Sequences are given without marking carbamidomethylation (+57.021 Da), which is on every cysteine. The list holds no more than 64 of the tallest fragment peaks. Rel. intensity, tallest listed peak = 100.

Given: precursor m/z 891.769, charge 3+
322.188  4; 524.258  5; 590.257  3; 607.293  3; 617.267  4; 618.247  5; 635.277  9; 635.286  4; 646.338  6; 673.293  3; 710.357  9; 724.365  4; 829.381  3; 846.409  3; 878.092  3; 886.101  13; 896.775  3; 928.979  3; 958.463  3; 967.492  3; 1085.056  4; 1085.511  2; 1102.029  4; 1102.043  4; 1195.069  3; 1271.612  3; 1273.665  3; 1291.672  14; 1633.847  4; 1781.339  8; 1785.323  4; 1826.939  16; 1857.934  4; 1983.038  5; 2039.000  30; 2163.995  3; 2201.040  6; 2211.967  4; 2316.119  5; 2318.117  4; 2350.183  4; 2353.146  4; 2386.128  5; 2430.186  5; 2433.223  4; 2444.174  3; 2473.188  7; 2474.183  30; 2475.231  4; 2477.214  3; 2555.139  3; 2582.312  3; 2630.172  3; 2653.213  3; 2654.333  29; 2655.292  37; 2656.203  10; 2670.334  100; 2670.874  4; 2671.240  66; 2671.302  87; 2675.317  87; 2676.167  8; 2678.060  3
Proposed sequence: AQSANYPFCTIEPNLGTVSVPDHR (confidence 0.90)
Modifications: only the fixed ones
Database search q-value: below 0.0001
Residues the ladder does not order: A1-Q2, S3-A4, N5-Y6, P7-E12, P13-L15, G16-V18, S19-V20, P21-R24
Peak labels:
524.258 y4
617.267 b6-H2O
618.247 b6-NH3
635.277 b6
646.338 y12++
710.357 y6
967.492 y9
1273.665 y12-H2O
1291.672 y12
2039.000 y18
2316.119 y20
2474.183 y22

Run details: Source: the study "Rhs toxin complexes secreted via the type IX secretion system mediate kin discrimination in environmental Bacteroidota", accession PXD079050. Organism of origin: Chryseobacterium nematophagum. The sample: material: culture supernatant (secreted proteins); time: overnight culture; extract: TCA precipitation. The digestion used trypsin. MS used: timsTOF HT.